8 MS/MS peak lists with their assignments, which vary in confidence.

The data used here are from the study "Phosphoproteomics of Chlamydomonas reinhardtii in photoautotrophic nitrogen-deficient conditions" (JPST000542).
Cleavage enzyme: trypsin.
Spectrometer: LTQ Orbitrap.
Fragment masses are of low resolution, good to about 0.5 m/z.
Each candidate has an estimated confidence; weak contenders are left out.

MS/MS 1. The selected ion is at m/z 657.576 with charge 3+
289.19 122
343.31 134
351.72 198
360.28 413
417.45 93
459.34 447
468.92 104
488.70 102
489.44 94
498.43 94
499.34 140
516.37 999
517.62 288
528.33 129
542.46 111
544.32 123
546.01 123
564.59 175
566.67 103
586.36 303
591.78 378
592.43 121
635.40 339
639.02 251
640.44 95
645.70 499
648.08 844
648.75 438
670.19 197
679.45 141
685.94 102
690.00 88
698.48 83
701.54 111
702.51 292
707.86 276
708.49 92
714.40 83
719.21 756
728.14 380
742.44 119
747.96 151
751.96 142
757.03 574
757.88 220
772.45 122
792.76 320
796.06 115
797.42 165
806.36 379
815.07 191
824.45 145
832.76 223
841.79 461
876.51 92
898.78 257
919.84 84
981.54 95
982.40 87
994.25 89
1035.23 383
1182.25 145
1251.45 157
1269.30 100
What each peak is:
  289.19 y2
  360.28 y3
  459.34 y4
  516.37 y5
  702.51 y6
  351.72 y6 2+
  468.92 y8 2+
  1035.23 b8
  591.78 b9 2+
  635.40 b10 2+
  728.14 b11 2+
  757.03 b12 2+
  806.36 b13 2+
  841.79 b14 2+
  898.78 b15 2+
  499.34 y5-NH3
  772.45 y7-NH3
  1251.45 b10-H2O
  586.36 b10-H3PO4 2+
  679.45 b11-H3PO4 2+
  707.86 b12-H3PO4 2+
  747.96 b12-H2O 2+
  797.42 b13-H2O 2+
  792.76 b14-H3PO4 2+
  719.21 y12 2+ or b11-H2O 2+
First choice: HETS(+79.97)SMS(+79.97)DFSWGVANR
Estimated confidence: very low, 25%
Next best: HETSS(+79.97)MS(+79.97)DFSWGVANR (very low, 25%); HET(+79.97)SSMS(+79.97)DFSWGVANR (very low, 15%); HET(+79.97)S(+79.97)SMSDFSWGVANR (very low, 15%)
The site of the modification is ambiguous.

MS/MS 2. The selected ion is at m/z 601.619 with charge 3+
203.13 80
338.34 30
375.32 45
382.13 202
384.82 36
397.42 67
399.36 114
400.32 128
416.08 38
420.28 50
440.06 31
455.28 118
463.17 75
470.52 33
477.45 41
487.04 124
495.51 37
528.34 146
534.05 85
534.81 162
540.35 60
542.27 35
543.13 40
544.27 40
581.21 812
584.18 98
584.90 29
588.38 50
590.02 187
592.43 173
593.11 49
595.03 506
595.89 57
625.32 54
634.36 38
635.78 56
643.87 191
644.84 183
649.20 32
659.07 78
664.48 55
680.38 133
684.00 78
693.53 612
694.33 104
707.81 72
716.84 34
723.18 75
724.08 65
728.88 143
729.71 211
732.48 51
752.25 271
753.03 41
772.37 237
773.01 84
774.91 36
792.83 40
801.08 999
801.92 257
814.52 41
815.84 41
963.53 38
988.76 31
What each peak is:
  643.87 y11 2+
  693.53 y12 2+
  728.88 y13 2+
  772.37 y14 2+
  801.08 y15 2+
  203.13 b2
  588.38 b7
  595.03 y11-H3PO4 2+
First choice: TTGSAVAS(+79.97)PTTGYRPTR
Estimated confidence: high, 98%
Chemical formula: C72H120N23O29P
Explained intensity: 35%
Backbone bonds with an ion: 6 of 16

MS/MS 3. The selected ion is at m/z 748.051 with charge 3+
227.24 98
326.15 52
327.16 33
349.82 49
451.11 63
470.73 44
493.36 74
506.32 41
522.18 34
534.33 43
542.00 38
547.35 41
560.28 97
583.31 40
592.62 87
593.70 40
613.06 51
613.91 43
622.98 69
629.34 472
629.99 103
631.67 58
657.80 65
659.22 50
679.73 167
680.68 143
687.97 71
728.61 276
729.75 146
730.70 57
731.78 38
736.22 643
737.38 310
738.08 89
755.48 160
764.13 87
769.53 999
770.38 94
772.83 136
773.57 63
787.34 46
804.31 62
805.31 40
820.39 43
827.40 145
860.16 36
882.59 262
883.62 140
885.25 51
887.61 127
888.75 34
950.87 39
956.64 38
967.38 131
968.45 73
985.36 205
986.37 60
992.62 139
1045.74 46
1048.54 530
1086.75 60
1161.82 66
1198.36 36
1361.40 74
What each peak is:
  349.82 y6 2+
  769.53 y7
  882.59 y8
  1045.74 y9
  629.34 y11 2+
  679.73 y12 2+
  827.40 b7
  985.36 b9
  542.00 b10 2+
  772.83 b14 2+
  1048.54 b19 2+
  583.31 y5-H2O
  956.64 y17-H2O 2+
  887.61 b9-H3PO4
  967.38 b9-H2O
  728.61 b13-H2O 2+
  764.13 b14-H2O 2+
  770.38 y7 iso1
  883.62 y8 iso1
  888.75 b9-H3PO4 iso1
  986.37 b9 iso1
First choice: QLAFS(+79.97)TVGTPDYIAPEVLLK
Estimated confidence: low, 45%
Next best: QLAFST(+79.97)VGTPDYIAPEVLLK (low, 40%)
The site of the modification is ambiguous.

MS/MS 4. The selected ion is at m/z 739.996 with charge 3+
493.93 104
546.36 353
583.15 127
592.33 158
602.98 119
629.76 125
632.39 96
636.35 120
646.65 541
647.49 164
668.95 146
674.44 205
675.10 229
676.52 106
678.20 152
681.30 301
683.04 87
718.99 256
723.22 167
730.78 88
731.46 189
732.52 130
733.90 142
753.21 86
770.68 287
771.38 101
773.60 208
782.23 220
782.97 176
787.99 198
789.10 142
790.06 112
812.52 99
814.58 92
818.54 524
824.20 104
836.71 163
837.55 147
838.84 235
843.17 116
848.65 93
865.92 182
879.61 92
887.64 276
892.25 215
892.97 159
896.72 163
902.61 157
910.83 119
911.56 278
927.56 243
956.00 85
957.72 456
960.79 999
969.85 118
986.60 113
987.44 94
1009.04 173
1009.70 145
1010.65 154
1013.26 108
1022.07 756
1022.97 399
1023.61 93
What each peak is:
  546.36 y4
  927.56 y7
  718.99 y12 2+
  782.97 y14 2+
  818.54 y15 2+
  960.79 y19 2+
  646.65 b16 2+
  957.72 b21 2+
  787.99 b19-H3PO4 2+
First choice: AGAVGAGVAGAGGS(+79.97)EVS(+79.97)LTELER
Estimated confidence: fairly high, 85%
Chemical formula: C85H146N26O39P2
Explained intensity: 29%
Backbone bonds with an ion: 7 of 22

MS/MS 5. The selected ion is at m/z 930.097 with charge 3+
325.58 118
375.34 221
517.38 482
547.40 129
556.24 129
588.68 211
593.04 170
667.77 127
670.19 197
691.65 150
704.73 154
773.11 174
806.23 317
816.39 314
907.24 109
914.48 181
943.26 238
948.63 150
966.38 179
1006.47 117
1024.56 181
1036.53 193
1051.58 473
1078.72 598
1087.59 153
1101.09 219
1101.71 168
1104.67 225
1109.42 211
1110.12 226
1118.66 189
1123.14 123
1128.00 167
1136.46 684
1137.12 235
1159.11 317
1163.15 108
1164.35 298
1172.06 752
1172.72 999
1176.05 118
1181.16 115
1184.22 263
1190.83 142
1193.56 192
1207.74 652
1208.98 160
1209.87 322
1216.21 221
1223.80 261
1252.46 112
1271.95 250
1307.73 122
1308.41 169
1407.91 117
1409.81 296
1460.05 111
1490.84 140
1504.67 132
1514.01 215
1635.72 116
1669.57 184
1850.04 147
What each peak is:
  375.34 y3
  517.38 y5
  816.39 y8
  704.73 y14 2+
  1193.56 y24 2+
  547.40 b6
  1051.58 b21 2+
  1136.46 b23 2+
  1172.06 b24 2+
  1207.74 b25 2+
  1271.95 b26 2+
  1307.73 b27 2+
  907.24 b18-H2O 2+
  1087.59 b23-H3PO4 2+
  1123.14 b24-H3PO4 2+
  1163.15 b24-H2O 2+
  1101.09 b22 2+ or y23-H3PO4 2+
First choice: SLTTSGS(+79.97)AALQEPGAVLS(+79.97)AAEVAAAEAR
Estimated confidence: very low, 25%
Next best: S(+79.97)LTTSGSAALQEPGAVLS(+79.97)AAEVAAAEAR (very low, 25%); SLTTS(+79.97)GSAALQEPGAVLS(+79.97)AAEVAAAEAR (very low, 15%); SLT(+79.97)TSGSAALQEPGAVLS(+79.97)AAEVAAAEAR (very low, 5%)
The site of the modification is ambiguous.

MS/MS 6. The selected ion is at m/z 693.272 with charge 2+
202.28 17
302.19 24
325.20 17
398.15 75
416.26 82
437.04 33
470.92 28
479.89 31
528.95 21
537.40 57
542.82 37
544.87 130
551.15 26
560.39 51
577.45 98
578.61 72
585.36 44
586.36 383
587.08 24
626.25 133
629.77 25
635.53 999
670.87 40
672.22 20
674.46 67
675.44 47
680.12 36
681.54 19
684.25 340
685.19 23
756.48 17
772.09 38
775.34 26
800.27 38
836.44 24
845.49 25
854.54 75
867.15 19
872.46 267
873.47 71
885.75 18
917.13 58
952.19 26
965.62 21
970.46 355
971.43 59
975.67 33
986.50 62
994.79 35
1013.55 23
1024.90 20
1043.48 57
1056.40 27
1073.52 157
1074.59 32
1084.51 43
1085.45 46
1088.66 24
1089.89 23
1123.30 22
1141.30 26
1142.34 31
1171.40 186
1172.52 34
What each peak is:
  970.46 y8
  1084.51 y9
  542.82 y9 2+
  1171.40 y10
  586.36 y10 2+
  302.19 b3
  416.26 b4
  674.46 y6-H3PO4
  775.34 y7-H3PO4
  872.46 y8-H3PO4
  986.50 y9-H3PO4
  1073.52 y10-H3PO4
  577.45 y10-H2O 2+
  398.15 b4-H2O
  684.25 p-H2O 2+
  971.43 y8 iso1
  1074.59 y10-H3PO4 iso1
  1172.52 y10 iso1
First choice: TLSNPTGS(+79.97)S(+79.97)SFK
Estimated confidence: very low, 35%
Next best: TLSNPTGS(+79.97)SS(+79.97)FK (very low, 35%); TLSNPTGSS(+79.97)S(+79.97)FK (very low, 20%)
The site of the modification is ambiguous.

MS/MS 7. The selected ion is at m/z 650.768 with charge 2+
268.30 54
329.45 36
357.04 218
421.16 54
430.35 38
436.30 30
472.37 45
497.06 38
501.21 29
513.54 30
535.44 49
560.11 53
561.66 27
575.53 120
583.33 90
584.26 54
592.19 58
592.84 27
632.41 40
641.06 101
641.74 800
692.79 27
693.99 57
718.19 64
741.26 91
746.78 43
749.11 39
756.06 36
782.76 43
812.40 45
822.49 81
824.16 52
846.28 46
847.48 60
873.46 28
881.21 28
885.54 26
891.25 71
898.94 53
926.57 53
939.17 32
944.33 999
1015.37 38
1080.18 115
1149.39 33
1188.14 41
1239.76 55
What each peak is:
  560.11 y5
  718.19 y7
  944.33 y9
  1015.37 y10
  357.04 b4
  583.33 b6
  741.26 b8
  812.40 b9
  1080.18 b11
  846.28 y9-H3PO4
  268.30 b3-H2O
  436.30 b5-H2O
  881.21 b10-H3PO4
  1149.39 b12-H2O
  641.74 p-H2O 2+
First choice: VSVAPEGTAS(+79.97)TSD
Estimated confidence: medium, 65%
Next best: VSVAPEGTAST(+79.97)SD (very low, 20%); VSVAPEGTASTS(+79.97)D (very low, 10%)
The site of the modification is ambiguous.

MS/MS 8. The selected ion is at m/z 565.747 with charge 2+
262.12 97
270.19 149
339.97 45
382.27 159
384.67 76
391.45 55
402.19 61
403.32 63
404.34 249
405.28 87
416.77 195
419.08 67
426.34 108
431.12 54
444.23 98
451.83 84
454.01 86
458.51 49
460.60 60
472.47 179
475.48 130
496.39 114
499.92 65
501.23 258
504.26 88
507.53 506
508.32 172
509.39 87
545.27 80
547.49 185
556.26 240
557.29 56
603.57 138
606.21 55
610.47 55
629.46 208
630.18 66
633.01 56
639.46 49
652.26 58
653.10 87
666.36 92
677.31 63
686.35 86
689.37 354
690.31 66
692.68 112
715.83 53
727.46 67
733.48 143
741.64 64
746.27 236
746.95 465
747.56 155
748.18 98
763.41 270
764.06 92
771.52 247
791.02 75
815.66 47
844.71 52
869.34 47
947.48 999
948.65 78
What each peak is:
  262.12 y2
  404.34 y4
  666.36 y6
  763.41 y7
  382.27 y7 2+
  727.46 b6
  869.34 b8
  501.23 y5-H2O
  746.27 y7-NH3
  270.19 b3-H3PO4
  405.28 y4 iso1
First choice: LSS(+79.97)PFDAASR
Estimated confidence: fairly high, 85%
Next best: LS(+79.97)SPFDAASR (very low, 15%)
The site of the modification is ambiguous.
Chemical formula: C45H72N13O19P
Explained intensity: 20%
Backbone bonds with an ion: 4 of 9